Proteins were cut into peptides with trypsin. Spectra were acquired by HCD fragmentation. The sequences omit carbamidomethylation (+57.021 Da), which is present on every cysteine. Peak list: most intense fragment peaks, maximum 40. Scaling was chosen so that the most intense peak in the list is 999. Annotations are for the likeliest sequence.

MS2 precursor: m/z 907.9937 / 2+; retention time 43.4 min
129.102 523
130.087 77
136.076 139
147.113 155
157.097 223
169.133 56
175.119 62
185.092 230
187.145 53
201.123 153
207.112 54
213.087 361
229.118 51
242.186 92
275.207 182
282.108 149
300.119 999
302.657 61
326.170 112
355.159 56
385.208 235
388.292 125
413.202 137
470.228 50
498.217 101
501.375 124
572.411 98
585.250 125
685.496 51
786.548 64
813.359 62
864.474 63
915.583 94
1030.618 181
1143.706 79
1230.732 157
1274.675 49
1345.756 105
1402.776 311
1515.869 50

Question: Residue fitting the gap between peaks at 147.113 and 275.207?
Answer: Gap: 128.094 | Match: lysine (K) | Residue mass: 128.095

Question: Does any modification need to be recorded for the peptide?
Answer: No, none.

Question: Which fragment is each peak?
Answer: y1 +K 147.113, y2 +K 275.207, y3 +L 388.292, y4 +L 501.375, y5 +A 572.411, y6 +L 685.496, y7 +T 786.548, y8 +E 915.583, y9 +D 1030.618, y10 +L 1143.706, y11 +S 1230.732, y12 +D 1345.756, y13 +G 1402.776, y14 +L 1515.869, y16^2 +PD 864.474, b2 +SP 185.092, b3 +D 300.119, b4 +L 413.202, b5 +G 470.228, b6 +D 585.250, y1-H2O 129.102, y1-NH3 130.087, b3-H2O 282.108, a2 157.097, a4 385.208, int(SL) 201.123, int(PD) 213.087, int(DL) 229.118, int(LK) 242.186, int(PDL) 326.170, int(PDLGD) 498.217

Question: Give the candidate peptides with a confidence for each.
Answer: {"SPDLGDSLDETLALLKK": 0.99}

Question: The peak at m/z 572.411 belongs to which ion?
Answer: m/z: 572.411 | Ion: y5 | Description: the last 5 residues (ALLKK), charge 1+